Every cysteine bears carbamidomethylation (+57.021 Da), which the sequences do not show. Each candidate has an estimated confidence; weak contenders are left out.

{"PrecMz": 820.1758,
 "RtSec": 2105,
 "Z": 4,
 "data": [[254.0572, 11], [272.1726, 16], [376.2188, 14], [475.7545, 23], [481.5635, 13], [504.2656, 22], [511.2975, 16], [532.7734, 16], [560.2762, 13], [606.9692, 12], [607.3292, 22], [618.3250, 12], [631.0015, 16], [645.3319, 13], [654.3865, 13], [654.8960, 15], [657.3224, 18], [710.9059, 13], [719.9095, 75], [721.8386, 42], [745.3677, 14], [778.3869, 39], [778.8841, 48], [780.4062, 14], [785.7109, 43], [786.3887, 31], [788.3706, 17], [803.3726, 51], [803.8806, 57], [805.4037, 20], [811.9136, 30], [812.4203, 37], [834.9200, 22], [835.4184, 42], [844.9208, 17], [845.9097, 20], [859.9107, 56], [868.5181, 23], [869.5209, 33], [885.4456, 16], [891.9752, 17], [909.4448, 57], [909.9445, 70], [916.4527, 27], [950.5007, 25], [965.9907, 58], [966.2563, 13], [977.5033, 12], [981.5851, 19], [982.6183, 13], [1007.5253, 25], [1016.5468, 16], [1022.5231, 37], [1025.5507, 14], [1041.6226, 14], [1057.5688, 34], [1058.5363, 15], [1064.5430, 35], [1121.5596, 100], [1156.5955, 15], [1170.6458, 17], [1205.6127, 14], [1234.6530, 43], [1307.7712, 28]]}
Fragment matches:
b3+ 376.2188
y8++ 475.7545
y9++ 504.2656
y10++ 532.7734
b14++ 745.3677
b16++ 844.9208
b17++ 909.4448
b17++ 13C 909.9445
y8+ 950.5007
b18++ 965.9907
y9+ 1007.5253
b19++ 1022.5231
y11-CH4SO+ 1057.5688
y10+ 1064.5430
y11+ 1121.5596
y12-CH4SO+ 1170.6458
y12+ 1234.6530
Possible sequences:
- VIYPGLTSHPDHATAQELLLGGGPM[Oxidation]VAFEIK [90%]
Molecular formula: C149H233N37O44S
Theoretical neutral mass: 3276.6853 Da
Error: -3.4 ppm
Bond coverage: 10 of 30
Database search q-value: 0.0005
Taxon: Myxococcus xanthus
Precursor neutral mass: 3276.674 Da

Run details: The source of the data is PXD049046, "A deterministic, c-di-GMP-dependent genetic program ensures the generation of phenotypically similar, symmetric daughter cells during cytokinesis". This sample is of Myxococcus xanthus origin. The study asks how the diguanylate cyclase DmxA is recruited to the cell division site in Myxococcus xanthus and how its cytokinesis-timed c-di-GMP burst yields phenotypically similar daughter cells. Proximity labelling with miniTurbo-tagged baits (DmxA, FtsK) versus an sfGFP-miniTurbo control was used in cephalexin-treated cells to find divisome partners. Conditions of this sample: material: cells; treatment: biotin 100 µM and cephalexin 35 µg/ml; time: 4 h; medium: 1% CTT liquid medium; extract: streptavidin enrichment of biotinylated proteins, on-bead tryptic digest. Peptides were produced with trypsin as the protease. Fragmentation was carried out by HCD, with Orbitrap Exploris 480 as the instrument.